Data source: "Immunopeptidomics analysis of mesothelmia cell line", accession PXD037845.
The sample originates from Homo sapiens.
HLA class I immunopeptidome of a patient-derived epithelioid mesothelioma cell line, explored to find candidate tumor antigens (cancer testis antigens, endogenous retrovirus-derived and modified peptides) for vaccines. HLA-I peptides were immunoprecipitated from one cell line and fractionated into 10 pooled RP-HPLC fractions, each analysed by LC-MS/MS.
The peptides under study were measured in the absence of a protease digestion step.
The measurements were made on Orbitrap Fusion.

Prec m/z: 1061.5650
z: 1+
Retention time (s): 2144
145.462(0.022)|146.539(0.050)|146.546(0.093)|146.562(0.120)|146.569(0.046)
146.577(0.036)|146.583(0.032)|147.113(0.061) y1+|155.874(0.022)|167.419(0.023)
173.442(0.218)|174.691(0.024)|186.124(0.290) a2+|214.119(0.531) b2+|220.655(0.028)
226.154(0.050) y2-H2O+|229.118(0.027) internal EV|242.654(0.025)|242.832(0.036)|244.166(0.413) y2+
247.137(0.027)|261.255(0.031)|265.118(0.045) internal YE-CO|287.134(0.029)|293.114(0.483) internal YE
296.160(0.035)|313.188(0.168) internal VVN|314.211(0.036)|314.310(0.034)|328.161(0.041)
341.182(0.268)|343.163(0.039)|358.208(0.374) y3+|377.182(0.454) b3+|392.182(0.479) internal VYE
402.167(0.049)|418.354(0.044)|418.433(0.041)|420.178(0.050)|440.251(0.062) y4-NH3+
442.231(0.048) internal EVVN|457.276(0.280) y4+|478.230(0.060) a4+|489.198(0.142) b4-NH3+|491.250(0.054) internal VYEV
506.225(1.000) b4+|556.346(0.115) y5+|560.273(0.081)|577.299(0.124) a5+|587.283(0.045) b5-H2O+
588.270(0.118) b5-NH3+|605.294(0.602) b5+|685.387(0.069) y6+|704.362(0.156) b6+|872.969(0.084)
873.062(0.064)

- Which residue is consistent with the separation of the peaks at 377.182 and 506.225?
  Difference 129.043, in line with glutamate (E) (residue mass 129.043).

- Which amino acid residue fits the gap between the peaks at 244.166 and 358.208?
  The spacing comes out at 114.042. That corresponds to asparagine (N), residue mass 114.043.

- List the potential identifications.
  NVYEVVNPK - confident

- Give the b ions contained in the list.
  b2, b3, b4, b5 and b6.